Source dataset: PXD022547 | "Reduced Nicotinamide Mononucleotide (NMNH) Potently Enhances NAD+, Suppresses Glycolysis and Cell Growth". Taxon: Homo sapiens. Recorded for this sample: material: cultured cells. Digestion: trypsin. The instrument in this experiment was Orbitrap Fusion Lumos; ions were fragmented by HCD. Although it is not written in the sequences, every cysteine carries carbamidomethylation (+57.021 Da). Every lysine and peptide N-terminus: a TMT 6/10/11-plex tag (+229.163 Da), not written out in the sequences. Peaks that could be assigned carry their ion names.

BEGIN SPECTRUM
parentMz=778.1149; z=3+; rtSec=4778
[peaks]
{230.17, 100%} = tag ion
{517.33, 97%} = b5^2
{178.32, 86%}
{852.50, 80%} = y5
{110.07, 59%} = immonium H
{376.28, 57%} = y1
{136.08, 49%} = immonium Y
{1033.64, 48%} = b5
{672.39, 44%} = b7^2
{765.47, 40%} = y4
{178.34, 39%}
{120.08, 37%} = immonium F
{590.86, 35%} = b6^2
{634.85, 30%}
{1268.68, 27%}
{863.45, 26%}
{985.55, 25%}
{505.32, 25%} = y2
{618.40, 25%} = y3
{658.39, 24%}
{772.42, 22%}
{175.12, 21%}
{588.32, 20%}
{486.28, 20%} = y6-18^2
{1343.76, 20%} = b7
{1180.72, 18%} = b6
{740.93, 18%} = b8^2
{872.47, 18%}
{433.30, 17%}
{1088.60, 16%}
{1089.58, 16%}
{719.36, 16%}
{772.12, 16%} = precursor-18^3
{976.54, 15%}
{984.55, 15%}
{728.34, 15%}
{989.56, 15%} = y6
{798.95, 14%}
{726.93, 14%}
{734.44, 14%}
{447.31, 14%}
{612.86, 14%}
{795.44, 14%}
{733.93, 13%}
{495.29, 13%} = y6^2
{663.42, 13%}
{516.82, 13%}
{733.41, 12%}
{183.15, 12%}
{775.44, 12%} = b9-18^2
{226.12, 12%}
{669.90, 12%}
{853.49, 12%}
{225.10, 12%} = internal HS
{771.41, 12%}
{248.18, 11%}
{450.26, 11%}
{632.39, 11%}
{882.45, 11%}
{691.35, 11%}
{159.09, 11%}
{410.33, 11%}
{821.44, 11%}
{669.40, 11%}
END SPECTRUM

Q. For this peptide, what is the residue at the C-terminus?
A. Lysine [K].

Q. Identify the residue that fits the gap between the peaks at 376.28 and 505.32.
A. That is a gap of 129.04, so it matches glutamate (E) (residue mass 129.04).

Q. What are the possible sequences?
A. KAFLDFYHSFLEK (confident)